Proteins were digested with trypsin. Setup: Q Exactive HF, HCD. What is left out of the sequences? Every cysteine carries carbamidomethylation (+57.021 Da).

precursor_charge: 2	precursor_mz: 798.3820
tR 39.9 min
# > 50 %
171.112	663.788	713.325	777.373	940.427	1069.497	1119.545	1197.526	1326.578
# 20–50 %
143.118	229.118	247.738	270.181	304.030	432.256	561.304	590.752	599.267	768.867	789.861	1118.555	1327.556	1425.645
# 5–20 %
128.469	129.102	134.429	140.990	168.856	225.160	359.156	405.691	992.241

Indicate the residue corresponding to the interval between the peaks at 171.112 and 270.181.
The residue mass of valine (V) is 99.068, which matches the gap of 99.069.

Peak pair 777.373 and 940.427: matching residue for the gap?
A residue mass of 163.063, that of tyrosine (Y), matches the observed gap of 163.054.

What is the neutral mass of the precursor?
1594.749 Da, where the mass equals 2 times (m/z − 1.00728).

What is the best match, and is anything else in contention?
AVVEQEYSEEREK
Probability: 99%

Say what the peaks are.
y3+ = 432.256, y4+ = 561.304, y6+ = 777.373, y7+ = 940.427, y8+ = 1069.497, y9+ = 1197.526, y9++ = 599.267, y10+ = 1326.578, y10++ = 663.788, y11+ = 1425.645, y11++ = 713.325, b2+ = 171.112, b3+ = 270.181, y1-H2O+ = 129.102, y9-NH3++ = 590.752, a2+ = 143.118, p-NH3++ = 789.861, internal-VE = 229.118

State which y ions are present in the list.
y3, y4, y6, y7, y8, y9, y10 and y11.